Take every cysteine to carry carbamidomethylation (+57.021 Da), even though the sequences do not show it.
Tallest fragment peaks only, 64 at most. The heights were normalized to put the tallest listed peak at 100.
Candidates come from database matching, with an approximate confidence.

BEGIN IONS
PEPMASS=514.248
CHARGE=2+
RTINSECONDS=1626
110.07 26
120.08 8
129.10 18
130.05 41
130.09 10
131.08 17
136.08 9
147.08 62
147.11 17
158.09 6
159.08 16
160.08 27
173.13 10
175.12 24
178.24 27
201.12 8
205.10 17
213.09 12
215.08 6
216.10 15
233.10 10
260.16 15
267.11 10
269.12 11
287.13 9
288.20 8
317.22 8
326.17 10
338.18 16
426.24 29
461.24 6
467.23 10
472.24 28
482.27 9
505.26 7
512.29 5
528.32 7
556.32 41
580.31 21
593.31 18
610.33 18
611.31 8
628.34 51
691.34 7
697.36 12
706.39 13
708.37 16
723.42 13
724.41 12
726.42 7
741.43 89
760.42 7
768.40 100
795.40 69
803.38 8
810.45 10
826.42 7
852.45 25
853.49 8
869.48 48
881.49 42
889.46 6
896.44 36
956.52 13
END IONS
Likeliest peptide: MTSQLEYR (0.99)
PTMs: none
Monoisotopic mass: 1026.4804 Da
Bonds covered: 7 of 7
Measured neutral mass: 1026.481 Da
Peptide ends: one end was not made by the enzyme
Order taken from the database: none
Marked peaks: 175.12 [y1] | 338.18 [y2] | 467.23 [y3] | 580.31 [y4] | 708.37 [y5] | 795.40 [y6] | 896.44 [y7] | 233.10 [b2] | 158.09 [y1-17] | 691.34 [y5-17] | 215.08 [b2-18] | 205.10 [a2] | 136.08 [Imm-Y]

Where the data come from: The sample analysed here came from Moorella thermoacetica ATCC 39073. Sample details: strain: ATCC 39073. Cleaved with trypsin. The spectra come from Orbitrap Fusion Lumos, and fragmentation was by HCD.